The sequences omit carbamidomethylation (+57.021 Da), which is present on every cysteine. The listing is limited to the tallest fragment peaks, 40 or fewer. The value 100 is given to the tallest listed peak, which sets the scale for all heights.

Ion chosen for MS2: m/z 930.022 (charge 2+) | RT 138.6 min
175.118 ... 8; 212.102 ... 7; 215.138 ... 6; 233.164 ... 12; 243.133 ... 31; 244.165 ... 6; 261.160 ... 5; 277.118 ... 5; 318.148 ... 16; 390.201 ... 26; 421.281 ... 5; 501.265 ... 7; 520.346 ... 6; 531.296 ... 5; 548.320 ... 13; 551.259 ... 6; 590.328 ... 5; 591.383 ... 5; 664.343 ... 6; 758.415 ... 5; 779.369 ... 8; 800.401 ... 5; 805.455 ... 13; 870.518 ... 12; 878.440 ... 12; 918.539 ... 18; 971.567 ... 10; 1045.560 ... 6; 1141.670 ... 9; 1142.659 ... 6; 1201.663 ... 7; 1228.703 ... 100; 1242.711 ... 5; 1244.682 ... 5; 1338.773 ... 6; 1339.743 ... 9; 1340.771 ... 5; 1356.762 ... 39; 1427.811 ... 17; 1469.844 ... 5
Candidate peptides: {"LEFIQPNVISGIPIYR": "almost certain, 99%"}
Chemical formula: C88H139N21O23; Monoisotopic mass: 1858.0353 Da; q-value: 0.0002; Protein: 2-oxoisovalerate dehydrogenase subunit alpha, mitochondrial (BCKDHA, P12694); Residues: 65-80; Taxon: Homo sapiens; Order not shown by the fragments: L1-E2, P6-V8, S10-I12, P13-Y15
Fragment assignments:
ion	m/z
y11+	1228.703
y12+	1356.762
b2+	243.133
b3+	390.201
y8+	918.539
y7+	805.455
y4+	548.320
internal FI-CO	233.164
y12-NH3+	1339.743
y1+	175.118
internal PN	212.102
a2+	215.138
y4-NH3+	531.296
y13+	1469.844
internal EF	277.118
internal FI	261.160

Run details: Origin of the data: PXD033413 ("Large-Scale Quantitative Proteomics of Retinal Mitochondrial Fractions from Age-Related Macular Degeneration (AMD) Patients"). The sample is from Homo sapiens. Sample details: material: retinal pigment epithelium, organelle-enriched fraction; clinical group: no AMD (Minnesota Grading System stage 1). Digestion: trypsin. What were the spectra measured on? Orbitrap Fusion Lumos.